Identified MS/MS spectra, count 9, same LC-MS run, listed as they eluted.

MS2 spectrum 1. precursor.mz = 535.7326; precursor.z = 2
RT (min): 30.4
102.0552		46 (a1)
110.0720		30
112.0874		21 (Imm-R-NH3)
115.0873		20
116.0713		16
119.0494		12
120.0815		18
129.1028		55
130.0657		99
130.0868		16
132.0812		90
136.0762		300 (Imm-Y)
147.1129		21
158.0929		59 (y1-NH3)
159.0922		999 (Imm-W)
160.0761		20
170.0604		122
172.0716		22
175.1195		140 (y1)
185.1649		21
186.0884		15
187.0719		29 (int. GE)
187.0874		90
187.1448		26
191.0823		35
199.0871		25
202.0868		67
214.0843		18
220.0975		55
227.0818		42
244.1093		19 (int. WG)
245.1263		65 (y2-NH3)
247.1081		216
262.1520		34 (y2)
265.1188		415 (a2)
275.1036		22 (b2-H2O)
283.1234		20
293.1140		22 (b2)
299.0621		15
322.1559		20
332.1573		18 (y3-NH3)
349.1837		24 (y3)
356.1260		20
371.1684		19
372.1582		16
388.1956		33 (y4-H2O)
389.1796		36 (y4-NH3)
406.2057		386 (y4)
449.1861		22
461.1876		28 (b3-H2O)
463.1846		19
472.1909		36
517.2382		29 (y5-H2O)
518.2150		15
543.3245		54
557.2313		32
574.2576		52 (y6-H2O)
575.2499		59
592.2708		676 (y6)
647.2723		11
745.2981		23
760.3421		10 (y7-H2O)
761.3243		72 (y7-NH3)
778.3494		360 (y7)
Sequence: EYWGEGSSR, near certain, 99%
Modifications: none
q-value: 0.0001
Order not shown by the fragments: E1-Y2, G4-E5

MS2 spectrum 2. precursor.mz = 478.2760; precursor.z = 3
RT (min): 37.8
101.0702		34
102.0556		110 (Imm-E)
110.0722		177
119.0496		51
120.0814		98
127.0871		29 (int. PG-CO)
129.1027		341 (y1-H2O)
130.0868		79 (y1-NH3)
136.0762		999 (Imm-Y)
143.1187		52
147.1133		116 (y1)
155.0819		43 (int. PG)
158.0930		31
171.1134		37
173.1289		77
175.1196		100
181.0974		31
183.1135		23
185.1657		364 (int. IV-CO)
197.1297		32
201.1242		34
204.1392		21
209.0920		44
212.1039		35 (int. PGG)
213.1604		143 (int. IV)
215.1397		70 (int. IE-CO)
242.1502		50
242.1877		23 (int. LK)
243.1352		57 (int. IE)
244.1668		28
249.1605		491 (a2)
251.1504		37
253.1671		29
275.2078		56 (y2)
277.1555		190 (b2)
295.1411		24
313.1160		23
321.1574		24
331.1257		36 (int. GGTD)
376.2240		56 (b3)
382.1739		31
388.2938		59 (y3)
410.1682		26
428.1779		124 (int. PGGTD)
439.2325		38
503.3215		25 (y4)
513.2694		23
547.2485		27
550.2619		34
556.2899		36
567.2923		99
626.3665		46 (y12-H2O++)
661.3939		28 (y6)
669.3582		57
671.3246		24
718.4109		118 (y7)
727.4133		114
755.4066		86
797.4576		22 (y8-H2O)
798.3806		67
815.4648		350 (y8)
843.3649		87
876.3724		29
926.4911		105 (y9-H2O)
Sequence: YIVIEPGGTDLKK, near certain, 99%
Modifications: none
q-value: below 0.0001
Order not shown by the fragments: Y1-I2, I4-E5, G8-T9

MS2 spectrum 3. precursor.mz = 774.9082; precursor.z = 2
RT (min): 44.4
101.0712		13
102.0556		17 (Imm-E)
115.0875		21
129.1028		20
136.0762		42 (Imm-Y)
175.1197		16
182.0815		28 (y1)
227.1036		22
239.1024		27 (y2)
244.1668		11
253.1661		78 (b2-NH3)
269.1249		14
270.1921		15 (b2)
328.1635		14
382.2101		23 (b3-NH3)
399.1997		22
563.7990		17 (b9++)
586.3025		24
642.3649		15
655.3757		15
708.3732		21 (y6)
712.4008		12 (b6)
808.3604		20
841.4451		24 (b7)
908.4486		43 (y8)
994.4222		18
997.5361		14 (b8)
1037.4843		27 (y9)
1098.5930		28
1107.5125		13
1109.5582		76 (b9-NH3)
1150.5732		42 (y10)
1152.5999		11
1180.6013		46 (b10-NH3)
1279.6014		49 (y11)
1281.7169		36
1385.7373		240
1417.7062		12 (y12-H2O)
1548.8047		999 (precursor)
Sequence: LRELEAEREALGY, near certain, 99%
Modifications: none
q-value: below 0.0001
Order not shown by the fragments: L1-R2, A10-L11
Looks chimeric with: AQQLLADC(+57.02)LDSSAR (2+), giving y1 175.1197, b3 328.1635, y7 808.3604, y9 994.4222, y10 1107.5125

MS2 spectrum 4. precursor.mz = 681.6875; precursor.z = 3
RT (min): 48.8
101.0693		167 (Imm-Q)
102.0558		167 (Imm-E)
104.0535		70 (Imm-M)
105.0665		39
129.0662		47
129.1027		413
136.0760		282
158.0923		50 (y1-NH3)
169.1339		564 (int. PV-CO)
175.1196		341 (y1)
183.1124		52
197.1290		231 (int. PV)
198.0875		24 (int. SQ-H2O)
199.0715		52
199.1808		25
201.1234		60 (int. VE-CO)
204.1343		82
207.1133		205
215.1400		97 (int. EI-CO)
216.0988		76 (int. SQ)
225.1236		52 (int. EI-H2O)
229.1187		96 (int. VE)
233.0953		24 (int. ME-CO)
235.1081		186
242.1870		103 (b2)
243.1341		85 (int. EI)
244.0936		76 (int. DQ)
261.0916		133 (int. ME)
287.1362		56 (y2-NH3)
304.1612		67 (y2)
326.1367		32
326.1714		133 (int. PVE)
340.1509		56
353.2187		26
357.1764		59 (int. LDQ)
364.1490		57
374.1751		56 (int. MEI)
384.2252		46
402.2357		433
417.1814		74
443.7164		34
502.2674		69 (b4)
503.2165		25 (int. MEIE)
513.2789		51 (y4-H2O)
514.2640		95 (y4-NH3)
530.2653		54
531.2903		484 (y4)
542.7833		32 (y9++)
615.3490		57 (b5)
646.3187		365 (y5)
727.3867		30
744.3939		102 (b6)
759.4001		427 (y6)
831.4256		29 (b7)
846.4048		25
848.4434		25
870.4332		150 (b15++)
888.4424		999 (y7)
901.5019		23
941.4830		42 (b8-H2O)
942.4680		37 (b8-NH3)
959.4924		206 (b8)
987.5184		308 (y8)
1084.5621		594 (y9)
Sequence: LKMEIESQPVELDQVER, near certain, 99%
Modifications: none
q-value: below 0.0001
Order not shown by the fragments: L1-K2, M3-E4, Q14-V15

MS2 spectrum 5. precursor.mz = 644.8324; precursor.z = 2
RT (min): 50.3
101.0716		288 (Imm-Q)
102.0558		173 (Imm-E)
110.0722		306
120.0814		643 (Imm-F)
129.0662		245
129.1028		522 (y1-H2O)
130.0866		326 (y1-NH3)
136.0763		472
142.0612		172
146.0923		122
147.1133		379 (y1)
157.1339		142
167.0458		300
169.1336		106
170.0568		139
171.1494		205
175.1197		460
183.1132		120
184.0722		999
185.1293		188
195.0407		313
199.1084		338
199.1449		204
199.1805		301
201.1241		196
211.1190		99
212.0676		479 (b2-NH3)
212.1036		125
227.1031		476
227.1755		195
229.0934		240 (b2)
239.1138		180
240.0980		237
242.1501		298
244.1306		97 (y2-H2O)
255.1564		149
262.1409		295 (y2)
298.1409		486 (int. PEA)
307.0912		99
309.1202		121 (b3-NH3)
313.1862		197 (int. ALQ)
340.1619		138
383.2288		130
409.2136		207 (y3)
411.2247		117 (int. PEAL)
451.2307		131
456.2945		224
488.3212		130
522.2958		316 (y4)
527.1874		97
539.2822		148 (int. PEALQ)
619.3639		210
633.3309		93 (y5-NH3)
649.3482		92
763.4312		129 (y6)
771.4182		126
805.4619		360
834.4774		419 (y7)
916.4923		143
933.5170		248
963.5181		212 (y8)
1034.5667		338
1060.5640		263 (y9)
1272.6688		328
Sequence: NNPEALQLFDK, near certain, 99%
Modifications: none
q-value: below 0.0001
Order not shown by the fragments: L6-Q7

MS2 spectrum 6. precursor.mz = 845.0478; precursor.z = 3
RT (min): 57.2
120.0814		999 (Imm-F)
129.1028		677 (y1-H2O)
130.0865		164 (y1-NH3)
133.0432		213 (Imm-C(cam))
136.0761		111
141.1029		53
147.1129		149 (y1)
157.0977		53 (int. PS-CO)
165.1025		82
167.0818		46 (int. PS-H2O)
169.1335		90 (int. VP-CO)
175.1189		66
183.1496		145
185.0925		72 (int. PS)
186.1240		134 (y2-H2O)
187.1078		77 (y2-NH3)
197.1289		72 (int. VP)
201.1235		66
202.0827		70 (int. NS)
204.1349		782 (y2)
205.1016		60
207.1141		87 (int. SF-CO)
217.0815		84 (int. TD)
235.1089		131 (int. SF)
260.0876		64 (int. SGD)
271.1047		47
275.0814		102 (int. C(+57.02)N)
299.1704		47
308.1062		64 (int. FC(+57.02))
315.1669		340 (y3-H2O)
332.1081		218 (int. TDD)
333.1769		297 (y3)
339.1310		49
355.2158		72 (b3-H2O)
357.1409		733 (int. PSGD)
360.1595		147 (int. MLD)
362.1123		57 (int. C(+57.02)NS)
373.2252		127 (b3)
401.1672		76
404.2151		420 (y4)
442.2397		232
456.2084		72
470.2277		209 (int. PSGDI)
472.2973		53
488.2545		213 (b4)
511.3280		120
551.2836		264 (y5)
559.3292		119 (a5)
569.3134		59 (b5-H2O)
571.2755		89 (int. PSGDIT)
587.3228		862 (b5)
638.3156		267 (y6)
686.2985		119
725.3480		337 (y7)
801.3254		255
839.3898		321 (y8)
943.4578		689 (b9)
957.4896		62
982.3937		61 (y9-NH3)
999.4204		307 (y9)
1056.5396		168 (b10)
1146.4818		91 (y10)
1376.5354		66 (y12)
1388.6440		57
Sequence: KMLDVPSGDITDDFC(+57.02)NSSFAEGK, near certain, 99%
Modifications: carbamidomethylation on C15
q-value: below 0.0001
Order not shown by the fragments: K1-L3, P6-D9

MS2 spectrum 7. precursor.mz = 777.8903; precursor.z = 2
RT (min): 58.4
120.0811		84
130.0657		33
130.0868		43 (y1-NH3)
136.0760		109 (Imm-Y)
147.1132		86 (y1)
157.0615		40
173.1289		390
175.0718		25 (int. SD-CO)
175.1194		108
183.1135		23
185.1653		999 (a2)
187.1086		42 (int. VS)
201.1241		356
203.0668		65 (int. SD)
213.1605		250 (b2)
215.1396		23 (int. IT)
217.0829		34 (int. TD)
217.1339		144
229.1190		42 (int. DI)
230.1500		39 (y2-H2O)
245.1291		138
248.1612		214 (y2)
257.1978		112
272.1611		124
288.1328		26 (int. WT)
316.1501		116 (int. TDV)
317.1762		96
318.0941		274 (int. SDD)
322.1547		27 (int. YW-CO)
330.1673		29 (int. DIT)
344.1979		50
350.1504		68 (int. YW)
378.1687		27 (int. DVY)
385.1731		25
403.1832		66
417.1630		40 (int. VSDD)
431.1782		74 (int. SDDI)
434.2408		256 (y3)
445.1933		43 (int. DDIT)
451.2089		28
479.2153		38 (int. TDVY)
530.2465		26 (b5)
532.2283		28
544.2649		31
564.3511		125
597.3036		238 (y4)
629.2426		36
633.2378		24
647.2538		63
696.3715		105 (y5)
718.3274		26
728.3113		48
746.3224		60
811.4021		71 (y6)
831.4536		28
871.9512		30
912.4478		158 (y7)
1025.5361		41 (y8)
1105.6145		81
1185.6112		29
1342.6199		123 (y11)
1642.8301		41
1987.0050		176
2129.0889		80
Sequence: LVSDDITDVYWTK, near certain, 99%
Modifications: none
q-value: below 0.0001
Order not shown by the fragments: L1-V2, S3-D5
Looks chimeric with: TVAAPFVATYSDVNRGDYLIR (3+), giving y1 175.1194, b2 201.1241, b3 272.1611, y4 564.3511, y9 1105.6145, y14 1642.8301

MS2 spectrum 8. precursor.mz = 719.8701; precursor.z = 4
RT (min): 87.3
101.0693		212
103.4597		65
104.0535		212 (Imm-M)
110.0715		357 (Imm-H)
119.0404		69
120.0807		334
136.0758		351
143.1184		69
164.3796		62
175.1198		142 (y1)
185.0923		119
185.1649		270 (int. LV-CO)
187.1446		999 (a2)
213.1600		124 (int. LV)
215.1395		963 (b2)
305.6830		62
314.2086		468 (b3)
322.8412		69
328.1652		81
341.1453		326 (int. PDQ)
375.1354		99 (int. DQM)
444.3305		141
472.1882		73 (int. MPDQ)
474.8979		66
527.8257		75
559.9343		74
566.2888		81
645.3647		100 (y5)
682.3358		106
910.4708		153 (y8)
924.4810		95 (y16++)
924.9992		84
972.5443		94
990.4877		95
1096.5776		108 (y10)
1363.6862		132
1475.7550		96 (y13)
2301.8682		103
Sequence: TLVLMPDQMMLQIHESVGHALEIDR, very likely, 90%
Modifications: none
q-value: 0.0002
Order not shown by the fragments: T1-L2, L4-M9, M10-Q12, I13-E15, S16-V17, G18-A20, L21-D24

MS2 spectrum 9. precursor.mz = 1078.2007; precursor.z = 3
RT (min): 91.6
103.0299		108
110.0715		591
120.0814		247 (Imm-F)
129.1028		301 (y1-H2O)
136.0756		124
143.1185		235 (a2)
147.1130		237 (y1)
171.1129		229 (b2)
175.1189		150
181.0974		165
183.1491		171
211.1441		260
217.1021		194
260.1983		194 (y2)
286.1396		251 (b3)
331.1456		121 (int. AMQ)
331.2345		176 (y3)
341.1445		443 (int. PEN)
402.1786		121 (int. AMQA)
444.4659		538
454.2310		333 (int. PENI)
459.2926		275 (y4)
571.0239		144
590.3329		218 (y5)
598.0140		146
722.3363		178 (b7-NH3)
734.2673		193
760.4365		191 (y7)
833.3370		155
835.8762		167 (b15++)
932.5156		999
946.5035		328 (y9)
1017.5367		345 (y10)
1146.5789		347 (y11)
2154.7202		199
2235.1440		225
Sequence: GIDPENIVVKMDDEDVFAVEAADVAMQAIK, very likely, 90%
Modifications: none
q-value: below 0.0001
Order not shown by the fragments: G1-I2, P4-D15, V16-V19, A22-D23, V24-A25

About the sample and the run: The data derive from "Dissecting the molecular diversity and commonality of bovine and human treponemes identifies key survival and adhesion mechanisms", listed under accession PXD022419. Experimental condition: material: cell pellet. The enzyme used for digestion was trypsin. Which instrument? Q Exactive.